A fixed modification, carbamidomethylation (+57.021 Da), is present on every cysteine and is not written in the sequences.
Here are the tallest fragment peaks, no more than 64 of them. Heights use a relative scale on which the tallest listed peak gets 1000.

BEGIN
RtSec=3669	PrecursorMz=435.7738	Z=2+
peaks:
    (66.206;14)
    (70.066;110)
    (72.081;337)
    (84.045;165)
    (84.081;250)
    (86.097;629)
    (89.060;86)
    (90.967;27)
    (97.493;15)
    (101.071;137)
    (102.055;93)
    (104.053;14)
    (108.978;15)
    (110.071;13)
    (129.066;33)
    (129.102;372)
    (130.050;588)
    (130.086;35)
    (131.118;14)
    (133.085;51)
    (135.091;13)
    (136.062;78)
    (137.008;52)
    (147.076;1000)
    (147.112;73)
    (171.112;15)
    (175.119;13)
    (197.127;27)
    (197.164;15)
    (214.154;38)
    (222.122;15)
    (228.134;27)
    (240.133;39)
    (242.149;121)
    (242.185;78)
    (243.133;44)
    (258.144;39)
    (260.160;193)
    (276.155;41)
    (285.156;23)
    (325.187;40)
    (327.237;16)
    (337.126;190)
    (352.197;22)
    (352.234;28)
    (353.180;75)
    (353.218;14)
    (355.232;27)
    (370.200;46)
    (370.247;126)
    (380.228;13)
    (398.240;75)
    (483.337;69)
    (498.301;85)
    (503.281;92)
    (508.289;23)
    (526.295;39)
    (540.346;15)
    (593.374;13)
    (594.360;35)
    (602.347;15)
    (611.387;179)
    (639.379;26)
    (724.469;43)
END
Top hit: LKQIGALQ
Confidence in the match: confident
Modified residues: none; Monoisotopic mass: 869.5335 Da; Intensity explained: 60%; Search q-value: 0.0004; Precursor neutral mass: 869.533 Da
Marked peaks: 147.076 y1; 86.097 imm L/I; 130.050 y1-NH3; 84.081 imm K-NH3; 260.160 y2; 611.387 b6; 84.045 imm Q-NH3; 101.071 imm Q; 370.247 b3; 242.149 y2-H2O; 242.185 b2; 243.133 y2-NH3; 724.469 b7; 594.360 b6-NH3; 129.066 y1-H2O; 352.234 b3-H2O; 355.232 internal IGAL; 171.112 internal IG; 540.346 b5; 353.218 b3-NH3; 593.374 b6-H2O

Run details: The study's record names Macaca mulatta and Rattus norvegicus. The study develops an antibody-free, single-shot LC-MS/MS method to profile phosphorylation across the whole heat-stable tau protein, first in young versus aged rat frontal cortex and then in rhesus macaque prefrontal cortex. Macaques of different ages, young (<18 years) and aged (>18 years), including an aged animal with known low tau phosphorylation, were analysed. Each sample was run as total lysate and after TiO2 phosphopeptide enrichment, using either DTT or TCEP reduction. Sample details: material: dorsolateral prefrontal cortex; time: 7 years of age; age group: young; extract: heat-stable fraction, TiO2 phosphopeptide enrichment. The protease used was trypsin. Instrument used: Q Exactive.